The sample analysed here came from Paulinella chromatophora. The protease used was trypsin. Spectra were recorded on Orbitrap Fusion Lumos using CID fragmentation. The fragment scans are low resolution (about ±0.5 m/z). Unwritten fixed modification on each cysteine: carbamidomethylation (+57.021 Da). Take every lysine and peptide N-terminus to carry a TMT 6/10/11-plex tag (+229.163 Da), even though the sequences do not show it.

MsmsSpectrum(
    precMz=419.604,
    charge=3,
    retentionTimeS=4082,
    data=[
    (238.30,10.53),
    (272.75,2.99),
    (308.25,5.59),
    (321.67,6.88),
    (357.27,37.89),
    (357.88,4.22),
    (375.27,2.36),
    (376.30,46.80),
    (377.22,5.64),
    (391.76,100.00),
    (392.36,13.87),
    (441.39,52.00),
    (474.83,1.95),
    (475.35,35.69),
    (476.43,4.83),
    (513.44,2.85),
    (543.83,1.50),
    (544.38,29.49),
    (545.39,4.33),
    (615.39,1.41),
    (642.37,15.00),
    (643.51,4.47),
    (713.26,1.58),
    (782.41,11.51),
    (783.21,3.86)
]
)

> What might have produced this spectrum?
ALVEAAPK (firm)

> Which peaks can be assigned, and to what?
272.75: y3 2+, 308.25: y4 2+, 321.67: b4 2+, 357.27: b5 2+, 376.30: y1, 377.22: y1 isotope, 441.39: b7 2+, 513.44: b3, 544.38: y3, 545.39: y3 isotope, 615.39: y4, 642.37: b4, 643.51: b4 isotope

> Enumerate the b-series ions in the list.
b3, b4, b5 and b7.

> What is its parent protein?
50S ribosomal protein L7/L12 (rpl12, A0A1L5YBQ0, Paulinella micropora), residues 93 to 100.

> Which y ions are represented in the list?
y1, y3 and y4.

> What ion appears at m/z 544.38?
m/z 544.38, ion y3, the last 3 residues (APK), charge 1+.